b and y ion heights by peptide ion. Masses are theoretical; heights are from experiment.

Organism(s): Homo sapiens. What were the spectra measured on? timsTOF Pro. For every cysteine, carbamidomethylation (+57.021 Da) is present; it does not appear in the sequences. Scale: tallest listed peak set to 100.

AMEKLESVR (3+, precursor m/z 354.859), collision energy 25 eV
274.1874	100	y(2)
361.2194	42	y(3)
490.2620	32	y(4)
603.3461	54	y(5)
731.4410	54	y(6)
860.4836	31	y(7)

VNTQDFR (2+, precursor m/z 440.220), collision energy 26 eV
322.1874	98	y(2)
437.2143	45	y(3)
565.2729	64	y(4)
666.3206	100	y(5)
780.3635	99	y(6)

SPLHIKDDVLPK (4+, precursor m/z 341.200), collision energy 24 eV
244.1656	86	y(2)
357.2496	100	y(3)
435.2350	71	b(4)
456.3181	70	y(4)
548.3191	48	b(5)
571.3450	70	y(5)
791.4410	83	b(7)

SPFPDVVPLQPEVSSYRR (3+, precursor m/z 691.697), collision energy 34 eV
429.2133	30	b(4)
544.2402	31	b(5)
581.3154	44	y(4)
643.3086	13	b(6)
666.3569	100	y(11)^2
715.8912	52	y(12)^2
742.3770	21	b(7)
765.4254	78	y(13)^2
822.9388	44	y(14)^2
871.4652	47	y(15)^2
944.9995	45	y(16)^2
949.9860	33	b(17)^2
952.5139	30	b(9)
993.5112	20	y(8)
993.5258	50	y(17)^2

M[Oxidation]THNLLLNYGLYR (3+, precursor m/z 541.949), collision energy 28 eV
307.1418	56	b(5)^2
338.1823	25	y(2)
386.1493	60	b(3)
451.2664	49	y(3)
477.2473	64	b(8)^2
500.1922	61	b(4)
508.2878	60	y(4)
558.7789	48	b(9)^2
613.2762	69	b(5)
671.3511	100	y(5)
726.3604	65	b(6)
785.3940	29	y(6)
839.4444	36	b(7)
898.4781	16	y(7)
953.4873	26	b(8)